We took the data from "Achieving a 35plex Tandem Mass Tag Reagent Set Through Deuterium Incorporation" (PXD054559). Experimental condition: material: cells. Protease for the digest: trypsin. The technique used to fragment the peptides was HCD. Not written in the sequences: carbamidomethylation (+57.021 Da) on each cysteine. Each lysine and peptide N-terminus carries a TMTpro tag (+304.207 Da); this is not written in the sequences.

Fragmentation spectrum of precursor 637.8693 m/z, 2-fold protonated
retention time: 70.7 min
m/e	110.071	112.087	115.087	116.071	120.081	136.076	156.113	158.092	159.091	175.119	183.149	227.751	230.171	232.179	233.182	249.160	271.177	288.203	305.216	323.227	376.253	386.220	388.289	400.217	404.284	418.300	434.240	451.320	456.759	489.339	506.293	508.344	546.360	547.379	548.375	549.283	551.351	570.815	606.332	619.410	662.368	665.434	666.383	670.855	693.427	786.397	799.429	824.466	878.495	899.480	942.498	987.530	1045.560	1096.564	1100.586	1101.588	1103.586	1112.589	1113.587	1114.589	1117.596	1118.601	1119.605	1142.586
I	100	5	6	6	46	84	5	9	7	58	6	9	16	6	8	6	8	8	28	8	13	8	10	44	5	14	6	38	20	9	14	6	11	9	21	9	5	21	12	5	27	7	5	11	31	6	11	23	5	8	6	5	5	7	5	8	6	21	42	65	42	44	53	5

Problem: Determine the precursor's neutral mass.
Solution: The calculation (m/z − 1.00728) × 2 returns 1273.724 Da.

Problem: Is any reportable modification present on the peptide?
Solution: No reportable modification.

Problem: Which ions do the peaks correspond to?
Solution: immonium Y (136.076), y_1 (175.119), immonium F (120.081), b_4 (693.427), intact tag (305.216), b_5 (824.466), b_1 (376.253), b_3 (546.360), b_2 (489.339), y_1-NH3 (158.092), y_7 (899.480), y_2-NH3 (271.177), y_2 (288.203), a_4 (665.434), y_3-NH3 (434.240), y_6 (786.397), immonium R-NH3 (112.087), b_6 (987.530)

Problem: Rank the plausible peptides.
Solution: ALGFMYIR (prob. 0.99)

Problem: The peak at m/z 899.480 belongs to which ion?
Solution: The m/z 899.480 peak is y_7, meaning the last 7 residues (LGFMYIR), charge 1+.

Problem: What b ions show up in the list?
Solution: b1, b2, b3, b4, b5 and b6.